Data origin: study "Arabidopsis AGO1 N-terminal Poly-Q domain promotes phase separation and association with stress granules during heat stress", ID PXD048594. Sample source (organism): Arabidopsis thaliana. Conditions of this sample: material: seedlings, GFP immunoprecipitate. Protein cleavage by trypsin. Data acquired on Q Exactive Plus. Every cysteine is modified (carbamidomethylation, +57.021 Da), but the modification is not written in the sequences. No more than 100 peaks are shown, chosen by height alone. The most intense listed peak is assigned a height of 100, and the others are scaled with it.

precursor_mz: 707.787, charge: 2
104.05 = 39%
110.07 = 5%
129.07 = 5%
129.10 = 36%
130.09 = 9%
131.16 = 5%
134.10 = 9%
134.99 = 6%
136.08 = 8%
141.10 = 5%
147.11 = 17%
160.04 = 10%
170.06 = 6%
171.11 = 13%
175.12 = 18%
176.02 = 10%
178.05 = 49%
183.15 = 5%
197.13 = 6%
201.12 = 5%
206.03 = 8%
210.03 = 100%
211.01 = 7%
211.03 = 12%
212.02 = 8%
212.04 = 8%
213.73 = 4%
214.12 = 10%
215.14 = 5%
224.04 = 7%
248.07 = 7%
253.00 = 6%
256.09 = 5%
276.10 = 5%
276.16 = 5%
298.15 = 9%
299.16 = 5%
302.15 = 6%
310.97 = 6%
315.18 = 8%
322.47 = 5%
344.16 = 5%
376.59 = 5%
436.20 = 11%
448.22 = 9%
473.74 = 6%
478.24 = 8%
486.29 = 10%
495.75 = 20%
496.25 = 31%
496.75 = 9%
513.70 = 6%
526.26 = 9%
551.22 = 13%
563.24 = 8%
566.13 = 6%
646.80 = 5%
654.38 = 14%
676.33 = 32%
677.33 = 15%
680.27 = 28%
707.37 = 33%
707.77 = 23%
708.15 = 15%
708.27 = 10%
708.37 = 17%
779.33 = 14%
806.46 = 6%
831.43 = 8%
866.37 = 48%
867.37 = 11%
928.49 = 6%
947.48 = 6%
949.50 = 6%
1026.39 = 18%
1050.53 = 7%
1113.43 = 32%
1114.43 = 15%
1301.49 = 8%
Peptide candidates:
#1 LGMSCSVEDCTR	90%
Formula: C53H91N17O22S3 | Monoisotopic mass: 1413.5687 Da | Intensity explained: 28% | Bond coverage: 11 of 11 | Protein's organism: Arabidopsis thaliana
Fragment matches: imm M at 104.05, b(2) at 171.11, y(1) at 175.12, internal-GMS at 276.10, y(2) at 276.16, b(3) at 302.15, y(3) at 436.20, y(8)++ at 513.70, y(4) at 551.22, y(5) at 680.27, y(6) at 779.33, y(7) at 866.37, y(7) M+1 at 867.37, y(8) at 1026.39, y(9) at 1113.43, y(9) M+1 at 1114.43, y(11) at 1301.49